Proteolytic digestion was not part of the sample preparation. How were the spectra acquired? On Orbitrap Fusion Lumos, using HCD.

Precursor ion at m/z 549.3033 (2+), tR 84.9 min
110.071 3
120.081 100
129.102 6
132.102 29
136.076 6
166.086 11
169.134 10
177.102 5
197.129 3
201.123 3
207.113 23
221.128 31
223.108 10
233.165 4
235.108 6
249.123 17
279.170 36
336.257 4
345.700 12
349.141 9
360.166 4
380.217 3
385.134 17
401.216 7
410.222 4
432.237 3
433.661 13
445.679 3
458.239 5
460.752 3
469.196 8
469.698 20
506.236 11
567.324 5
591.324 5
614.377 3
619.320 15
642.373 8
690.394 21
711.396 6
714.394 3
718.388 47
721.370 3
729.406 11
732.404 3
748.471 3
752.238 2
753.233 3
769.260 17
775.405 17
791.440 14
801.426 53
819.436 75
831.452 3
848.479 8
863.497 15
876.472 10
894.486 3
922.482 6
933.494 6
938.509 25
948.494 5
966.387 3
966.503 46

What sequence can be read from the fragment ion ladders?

With m/z 549.3033 and charge 2+, the precursor has a neutral mass of 1096.592 Da.

y ladder (C-terminus first), start = water + proton (19.018):
y1 132.102: +113.084 = L/I
y2 279.170: +147.068 = F
y3 380.217: +101.047 = T
y? 748.471: +368.254 = an unread stretch
y? 863.497: +115.026 = D
Subtract the last y ion from the whole peptide (MH+): 234.10 = a mass that would fit A + Y, or F + S, or H + P

b series, N-terminal end first, starting from the mass of a proton (1.007):
b2 235.108: +234.101 = a mass that would fit A + Y, or F + S, or H + P
b4 506.236: +271.128 = a mass that would fit D + R
b5 619.320: +113.084 = L/I
b6 718.388: +99.068 = V
b7 819.436: +101.048 = T
b8 966.503: +147.067 = F
(MH+ - H2O) less the final b ion: 113.09 = L/I

The complement of y 748.471 lies 156.10 from b 506.236: R

So far the sequence reads <gap 234.101>DRLVTFL, with masses in place of the unread parts. L stands for leucine or isoleucine, which have the same mass.

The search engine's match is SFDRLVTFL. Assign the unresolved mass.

234.101: SF, 234.100 by calculation
Its calculated mass is 1096.592 Da, and the precursor gives 1096.592.

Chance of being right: 99%
Assigned peaks: y1 +L (132.102), y2 +F (279.170), y3 +T (380.217), y6 +RLV (748.471), y7 +D (863.497), b2 +SF (235.108), b4 +DR (506.236), b5 +L (619.320), b6 +V (718.388), b7 +T (819.436), b7²⁺ (410.222), b8 +F (966.503), b7-H2O (801.426), b7-H2O²⁺ (401.216), b8-H2O (948.494), a2 (207.113), a5 (591.324), a6 (690.394), a7 (791.440), a8 (938.509), internal VT (201.123), internal TF-CO (221.128), internal TF (249.123), immonium F (120.081)
Another precursor seems to contribute: QRFPLSFGF/2 at m/z 549.79, with y1 (166.086), y2 (223.108), b3 (432.237), b5 (642.373), b6 (729.406), b7 (876.472), b8 (933.494)